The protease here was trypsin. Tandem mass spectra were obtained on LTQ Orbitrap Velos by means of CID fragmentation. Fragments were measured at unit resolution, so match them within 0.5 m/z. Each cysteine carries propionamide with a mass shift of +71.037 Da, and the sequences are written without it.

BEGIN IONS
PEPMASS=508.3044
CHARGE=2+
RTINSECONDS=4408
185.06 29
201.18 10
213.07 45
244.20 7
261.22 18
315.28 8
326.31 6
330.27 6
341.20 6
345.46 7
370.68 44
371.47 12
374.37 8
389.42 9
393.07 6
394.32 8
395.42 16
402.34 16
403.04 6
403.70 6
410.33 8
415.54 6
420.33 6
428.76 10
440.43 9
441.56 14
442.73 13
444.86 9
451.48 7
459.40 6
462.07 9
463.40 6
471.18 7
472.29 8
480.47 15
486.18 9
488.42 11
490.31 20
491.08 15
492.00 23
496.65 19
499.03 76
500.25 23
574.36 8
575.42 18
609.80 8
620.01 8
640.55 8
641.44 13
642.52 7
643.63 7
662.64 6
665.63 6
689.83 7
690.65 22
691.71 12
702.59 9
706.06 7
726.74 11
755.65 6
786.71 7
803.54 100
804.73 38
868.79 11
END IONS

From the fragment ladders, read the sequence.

The precursor, m/z 508.3044 with charge state 2+, has neutral mass 1014.594 Da.

From the C-terminus, the y series, with water plus one proton (19.018) as its origin:
y2 261.22: +242.20 = a gap that could be E + L/I, or K/Q + N
y3 389.42: +128.20 = K/Q
y4 488.42: +99.00 = V
y5 575.42: +87.00 = S
y6 690.65: +115.23 = D
y7 803.54: +112.89 = L/I
Remaining mass between the last y ion and MH+: 212.06 = a gap that could be D + P, or L/I + V

b-ion ladder, read starting at the N-terminus, from a single proton (1.007):
b2 213.07: +212.06 = a gap that could be D + P, or L/I + V
b3 326.31: +113.24 = L/I
b4 441.56: +115.25 = D
b 755.65: +314.09 = a gap that could be K/Q + W
b 868.79: +113.14 = L/I
Whole peptide (MH+, less water) minus the last b ion: 128.80 = E

From these steps alone: (212.06 Da)LDSV(K/Q)LE. Read L as L or I.

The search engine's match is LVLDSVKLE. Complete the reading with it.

LV weighs 212.152, for the gap of 212.06.
Whole peptide: calculated 1014.596 Da, measured 1014.594.

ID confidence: firm, 99%
Marked peaks:
a(2) 185.06
b(2) 213.07
y(2) 261.22
b(3) 326.31
y(3) 389.42
y(7)(2+) 402.34
b(4) 441.56
y(4) 488.42
prec-H2O(2+) 499.03
y(5) 575.42
y(6) 690.65
y(6)+i 691.71
b(7) 755.65
y(7) 803.54
y(7)+i 804.73
b(8) 868.79